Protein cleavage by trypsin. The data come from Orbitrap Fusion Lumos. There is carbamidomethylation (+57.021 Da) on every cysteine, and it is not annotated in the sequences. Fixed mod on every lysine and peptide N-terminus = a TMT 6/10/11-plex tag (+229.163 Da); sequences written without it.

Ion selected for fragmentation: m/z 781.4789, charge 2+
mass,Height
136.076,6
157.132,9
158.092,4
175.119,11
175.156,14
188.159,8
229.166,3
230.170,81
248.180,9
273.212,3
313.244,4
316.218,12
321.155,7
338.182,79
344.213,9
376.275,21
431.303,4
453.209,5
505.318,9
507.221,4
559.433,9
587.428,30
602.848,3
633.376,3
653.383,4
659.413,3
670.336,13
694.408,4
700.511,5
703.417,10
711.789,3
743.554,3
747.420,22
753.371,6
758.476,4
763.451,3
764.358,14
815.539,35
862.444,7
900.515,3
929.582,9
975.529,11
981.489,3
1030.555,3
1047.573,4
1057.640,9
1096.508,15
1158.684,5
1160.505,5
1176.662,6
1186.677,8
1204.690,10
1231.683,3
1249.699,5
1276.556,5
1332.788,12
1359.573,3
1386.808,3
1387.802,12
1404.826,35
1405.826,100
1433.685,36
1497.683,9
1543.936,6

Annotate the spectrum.
- 230.170: cleaved tag
- 376.275: y1
- 505.318: y2
- 559.433: a1
- 587.428: b1
- 633.376: y3
- 700.511: b2
- 747.420: y4
- 815.539: b3
- 862.444: y5
- 929.582: b4
- 975.529: y6
- 1057.640: b5
- 1158.684: a6
- 1186.677: b6

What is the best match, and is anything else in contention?
KLDNQEK, probability 0.99

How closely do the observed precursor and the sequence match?
Using the theoretical m/z of 781.4795, one obtains an error of -0.7 ppm.